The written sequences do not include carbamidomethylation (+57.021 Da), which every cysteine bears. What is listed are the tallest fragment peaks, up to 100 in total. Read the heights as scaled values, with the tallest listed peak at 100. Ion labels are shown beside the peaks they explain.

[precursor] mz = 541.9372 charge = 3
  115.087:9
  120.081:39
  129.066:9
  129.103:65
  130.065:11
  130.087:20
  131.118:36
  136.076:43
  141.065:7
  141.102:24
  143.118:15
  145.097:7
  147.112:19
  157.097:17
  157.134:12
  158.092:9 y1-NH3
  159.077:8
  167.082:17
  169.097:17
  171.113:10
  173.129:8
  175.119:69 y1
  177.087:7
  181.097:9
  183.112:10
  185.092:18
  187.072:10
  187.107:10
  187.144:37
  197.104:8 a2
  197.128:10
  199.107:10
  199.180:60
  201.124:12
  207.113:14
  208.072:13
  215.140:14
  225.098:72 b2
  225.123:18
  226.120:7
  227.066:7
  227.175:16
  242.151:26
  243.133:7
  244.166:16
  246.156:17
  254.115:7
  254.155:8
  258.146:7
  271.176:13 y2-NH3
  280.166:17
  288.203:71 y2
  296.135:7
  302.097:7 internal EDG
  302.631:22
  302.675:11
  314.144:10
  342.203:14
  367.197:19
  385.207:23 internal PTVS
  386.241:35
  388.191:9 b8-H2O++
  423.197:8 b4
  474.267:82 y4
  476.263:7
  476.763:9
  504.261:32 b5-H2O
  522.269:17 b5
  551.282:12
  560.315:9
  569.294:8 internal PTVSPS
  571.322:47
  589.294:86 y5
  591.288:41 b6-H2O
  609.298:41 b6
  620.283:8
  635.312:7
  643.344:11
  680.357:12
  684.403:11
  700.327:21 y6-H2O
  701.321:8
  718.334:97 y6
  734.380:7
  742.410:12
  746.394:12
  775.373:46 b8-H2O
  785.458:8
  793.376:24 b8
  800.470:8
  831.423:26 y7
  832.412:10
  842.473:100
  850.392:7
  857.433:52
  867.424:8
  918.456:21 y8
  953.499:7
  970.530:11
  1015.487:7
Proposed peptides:
* SHPTVSPSLEDGEIR, probability 99%
Mods: none | Molecular formula: C68H110N20O26 | Theoretical neutral mass: 1622.7900 Da | Share of listed intensity explained: 39% | Backbone bonds with an ion: 11 of 14 | Protein: Telomerase protein component 1 (EmuJ_001036600, A0A068YDL3) | Position in protein: 913-927 | Species: Echinococcus multilocularis | Measured neutral mass: 1622.790 Da | Stretches of unproven order: S1-H2, P3-T4, G12-E13
Probably co-isolated: LLDVEQPAAK/2 at m/z 542.31, with y1 (147.11) | b2 (227.18) | b3 (342.20) | y4 (386.24) | y6 (643.34) | y7 (742.41) | y8 (857.43)

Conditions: Material from Echinococcus multilocularis was analysed. Conditions of this sample: material: metacestode vesicle tissue; method: nanoLC C18, Q Exactive, data-dependent label-free. Proteins were digested with trypsin. Fragmentation | HCD.